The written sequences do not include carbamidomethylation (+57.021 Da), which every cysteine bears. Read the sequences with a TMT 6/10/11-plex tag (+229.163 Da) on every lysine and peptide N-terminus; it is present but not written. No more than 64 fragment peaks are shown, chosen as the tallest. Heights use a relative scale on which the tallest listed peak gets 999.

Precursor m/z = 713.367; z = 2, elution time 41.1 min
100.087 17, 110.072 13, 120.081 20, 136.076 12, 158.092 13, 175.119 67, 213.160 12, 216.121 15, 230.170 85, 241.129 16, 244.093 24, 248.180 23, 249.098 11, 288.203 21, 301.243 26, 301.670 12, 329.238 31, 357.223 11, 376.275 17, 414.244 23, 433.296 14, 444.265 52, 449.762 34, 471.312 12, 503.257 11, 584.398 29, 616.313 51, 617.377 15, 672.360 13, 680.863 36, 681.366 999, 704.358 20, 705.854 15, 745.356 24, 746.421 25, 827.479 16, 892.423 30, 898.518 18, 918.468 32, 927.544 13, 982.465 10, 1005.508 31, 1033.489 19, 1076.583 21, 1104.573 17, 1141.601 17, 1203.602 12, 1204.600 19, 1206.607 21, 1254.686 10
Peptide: VDGDEFLVM[+15.9949]R (99%)
Modified residues: oxidation on M9 | Theoretical neutral mass: 1424.7173 Da | Explained intensity: 77% | Taxon: Oceanidesulfovibrio marinus | Stretches of unproven order: G3-D4
Peaks accounted for: {"immonium F": 120.081, "y1-NH3": 158.092, "y1": 175.119, "LV internal": 213.160, "intact tag": 230.170, "a1": 301.243, "b1": 329.238, "y3-CH4SO": 357.223, "b2": 444.265, "b4": 616.313, "y5-CH4SO": 617.377, "p-CH4SO(2+)": 681.366, "p-H2O(2+)": 704.358, "b5": 745.356, "y6-CH4SO": 746.421, "b6": 892.423, "y8-CH4SO": 918.468, "y8": 982.465, "b7": 1005.508, "y9-CH4SO": 1033.489, "a8": 1076.583, "b8": 1104.573}

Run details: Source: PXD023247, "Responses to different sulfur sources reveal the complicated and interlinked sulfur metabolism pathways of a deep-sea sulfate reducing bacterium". The origin of the sample is Oceanidesulfovibrio marinus. Peptides were generated by digestion with trypsin. Spectra from Q Exactive Plus, fragmentation method HCD.